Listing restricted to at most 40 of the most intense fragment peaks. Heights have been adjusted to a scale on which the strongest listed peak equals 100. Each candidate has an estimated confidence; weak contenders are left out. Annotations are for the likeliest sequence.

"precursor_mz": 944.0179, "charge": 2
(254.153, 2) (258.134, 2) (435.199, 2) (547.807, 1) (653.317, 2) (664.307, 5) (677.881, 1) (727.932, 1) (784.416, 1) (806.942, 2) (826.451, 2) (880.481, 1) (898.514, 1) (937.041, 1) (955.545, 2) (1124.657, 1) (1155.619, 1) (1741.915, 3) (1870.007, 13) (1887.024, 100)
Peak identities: y3 at 435.20, y5 at 664.31, b14++ at 806.94, b10 at 1124.66, p at 1887.02
Peptide call: RPNKPLFTGLVTQC[Carbamidomethyl]QK
P(correct): 90%
Modifications: carbamidomethylation on C14; Formula: C83H139N25O23S; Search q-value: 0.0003; Protein's organism: Mus musculus; Residues the ladder does not order: R1-L10, T12-Q13, Q15-K16

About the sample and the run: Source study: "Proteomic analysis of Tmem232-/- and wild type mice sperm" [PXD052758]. Sample species: Mus musculus. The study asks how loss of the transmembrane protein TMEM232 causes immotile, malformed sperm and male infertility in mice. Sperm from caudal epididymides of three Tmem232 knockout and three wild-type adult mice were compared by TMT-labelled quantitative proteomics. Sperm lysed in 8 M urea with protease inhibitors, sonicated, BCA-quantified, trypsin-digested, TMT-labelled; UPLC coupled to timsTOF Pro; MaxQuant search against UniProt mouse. Sample conditions: material: sperm from caudal epididymis; time: 8 weeks old; multiplexed genotypes: Tmem232 knockout and wild type. Protein digestion was performed with trypsin. Note that the instrument was timsTOF Pro. Fragment m/z values are singly charged equivalents where a charge could be assigned, and as recorded otherwise.